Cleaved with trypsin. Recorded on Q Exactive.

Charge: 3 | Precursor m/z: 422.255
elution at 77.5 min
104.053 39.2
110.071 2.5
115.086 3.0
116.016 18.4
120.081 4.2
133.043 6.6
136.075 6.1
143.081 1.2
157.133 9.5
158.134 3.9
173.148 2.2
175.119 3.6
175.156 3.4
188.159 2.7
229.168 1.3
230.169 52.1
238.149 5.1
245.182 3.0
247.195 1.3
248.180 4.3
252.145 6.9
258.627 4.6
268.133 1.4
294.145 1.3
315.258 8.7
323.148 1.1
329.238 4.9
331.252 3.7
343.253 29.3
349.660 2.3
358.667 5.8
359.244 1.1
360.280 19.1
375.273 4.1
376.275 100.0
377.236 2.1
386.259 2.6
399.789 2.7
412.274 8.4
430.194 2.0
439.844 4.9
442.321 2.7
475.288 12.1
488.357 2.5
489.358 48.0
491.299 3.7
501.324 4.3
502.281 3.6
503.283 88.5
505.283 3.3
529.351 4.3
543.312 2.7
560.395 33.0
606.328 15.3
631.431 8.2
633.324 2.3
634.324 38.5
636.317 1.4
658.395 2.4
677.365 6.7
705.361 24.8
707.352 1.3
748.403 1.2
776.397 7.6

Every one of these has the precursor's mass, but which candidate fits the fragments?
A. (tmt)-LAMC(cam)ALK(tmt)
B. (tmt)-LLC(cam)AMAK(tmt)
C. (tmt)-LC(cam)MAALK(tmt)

The answer is C, (tmt)-LC(cam)MAALK(tmt).

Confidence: secure, 99%
Assigned peaks: immonium M = 104.053, internal AA-CO = 115.086, immonium C(cam) = 133.043, internal AA = 143.081, whole tag = 230.169, y2^2 = 245.182, a1 = 315.258, b1 = 343.253, y1 = 376.275, a2 = 475.288, y2 = 489.358, b2 = 503.283, y3 = 560.395, a3 = 606.328, y4 = 631.431, b3 = 634.324, a4 = 677.365, b4 = 705.361, a5 = 748.403, b5 = 776.397